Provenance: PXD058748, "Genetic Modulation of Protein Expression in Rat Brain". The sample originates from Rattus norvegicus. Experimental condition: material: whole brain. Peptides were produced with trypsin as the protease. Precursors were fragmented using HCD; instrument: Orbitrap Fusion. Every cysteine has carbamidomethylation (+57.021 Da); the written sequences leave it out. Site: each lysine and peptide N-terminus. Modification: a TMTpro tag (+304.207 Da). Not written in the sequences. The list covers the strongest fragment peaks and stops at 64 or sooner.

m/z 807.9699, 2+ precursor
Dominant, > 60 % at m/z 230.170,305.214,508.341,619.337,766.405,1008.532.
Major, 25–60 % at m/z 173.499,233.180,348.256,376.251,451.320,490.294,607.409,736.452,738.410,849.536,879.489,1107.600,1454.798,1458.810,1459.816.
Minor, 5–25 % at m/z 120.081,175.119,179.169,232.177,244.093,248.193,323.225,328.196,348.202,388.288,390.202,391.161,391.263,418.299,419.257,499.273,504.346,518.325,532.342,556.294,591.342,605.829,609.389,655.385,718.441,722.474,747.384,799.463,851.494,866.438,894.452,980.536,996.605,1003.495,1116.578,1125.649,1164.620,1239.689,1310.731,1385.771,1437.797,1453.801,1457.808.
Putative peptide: ANEFLEVGK (confidence 0.99)
PTMs: only the fixed ones
Molecular formula: C61[13C]14H121N13[15N]4O21
Monoisotopic mass: 1613.9274 Da
Error: -1.3 ppm
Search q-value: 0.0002
Organism: Rattus norvegicus
Precursor neutral mass: 1613.925 Da
Stretches of unproven order: none
Identified fragments:
  451.320 y1+ +K
  508.341 y2+ +G
  607.409 y3+ +V
  736.452 y4+ +E
  849.536 y5+ +L
  996.605 y6+ +F
  1125.649 y7+ +E
  1239.689 y8+ +N
  376.251 b1+ +A
  490.294 b2+ +N
  619.337 b3+ +E
  766.405 b4+ +F
  879.489 b5+ +L
  1008.532 b6+ +E
  1107.600 b7+ +V
  1164.620 b8+ +G
  718.441 y4-H2O+
  348.256 a1+
  591.342 a3+
  738.410 a4+
  851.494 a5+
  980.536 a6+
  799.463 prec-NH3++
  244.093 int NE
  390.202 int EFL
  391.161 int NEF
  120.081 imm. F
  305.214 tag ion